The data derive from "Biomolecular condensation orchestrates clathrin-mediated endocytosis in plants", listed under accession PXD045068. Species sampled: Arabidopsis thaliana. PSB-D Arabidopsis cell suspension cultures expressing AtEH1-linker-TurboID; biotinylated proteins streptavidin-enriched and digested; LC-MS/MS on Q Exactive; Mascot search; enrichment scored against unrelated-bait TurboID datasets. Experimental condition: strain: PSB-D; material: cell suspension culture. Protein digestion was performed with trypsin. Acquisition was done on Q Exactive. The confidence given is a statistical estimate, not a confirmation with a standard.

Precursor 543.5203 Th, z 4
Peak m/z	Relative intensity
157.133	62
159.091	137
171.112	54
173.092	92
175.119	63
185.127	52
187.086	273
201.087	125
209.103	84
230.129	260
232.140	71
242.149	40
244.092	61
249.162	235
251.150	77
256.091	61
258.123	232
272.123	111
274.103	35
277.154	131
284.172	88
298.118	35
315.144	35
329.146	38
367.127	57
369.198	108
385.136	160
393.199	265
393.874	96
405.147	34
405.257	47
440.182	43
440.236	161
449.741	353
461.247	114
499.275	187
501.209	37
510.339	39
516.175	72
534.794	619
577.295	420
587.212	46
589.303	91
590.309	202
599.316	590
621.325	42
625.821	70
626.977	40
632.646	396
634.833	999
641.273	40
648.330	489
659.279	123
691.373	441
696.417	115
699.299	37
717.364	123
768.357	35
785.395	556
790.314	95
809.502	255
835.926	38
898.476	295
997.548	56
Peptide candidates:
1) AWQDTGMLAEAVLHAHAHGR (prob. 0.99)
Mods: none
Molecular formula: C94H143N31O27S
Calculated mass: 2170.0490 Da
Precursor error: +1.4 ppm
Bonds covered: 16 of 19
Neutral mass: 2170.052 Da
Peak assignments: 157.133 [internal-LA-CO]; 159.091 [imm(W)]; 171.112 [internal-AV]; 173.092 [internal-AE-CO]; 175.119 [y(1)]; 185.127 [internal-LA]; 201.087 [internal-AE]; 209.103 [internal-HA]; 230.129 [a(2)]; 232.140 [y(2)]; 244.092 [internal-QD]; 251.150 [internal-LH]; 256.091 [internal-DTG-H2O]; 258.123 [b(2)]; 272.123 [internal-AEA]; 274.103 [internal-DTG]; 315.144 [internal-WQ]; 369.198 [y(3)]; 393.199 [y(7)++]; 405.147 [internal-DTGM]; 440.236 [y(4)]; 449.741 [y(8)++]; 461.247 [y(13)+++]; 499.275 [y(9)++]; 501.209 [b(4)]; 534.794 [y(10)++]; 577.295 [y(5)]; 590.309 [y(11)-H2O++]; 599.316 [y(11)++]; 634.833 [y(12)++]; 641.273 [b(6)-H2O]; 648.330 [y(6)]; 659.279 [b(6)]; 691.373 [y(13)++]; 768.357 [y(7)-NH3]; 785.395 [y(7)]; 790.314 [b(7)]; 835.926 [y(16)++]; 898.476 [y(8)]; 997.548 [y(9)]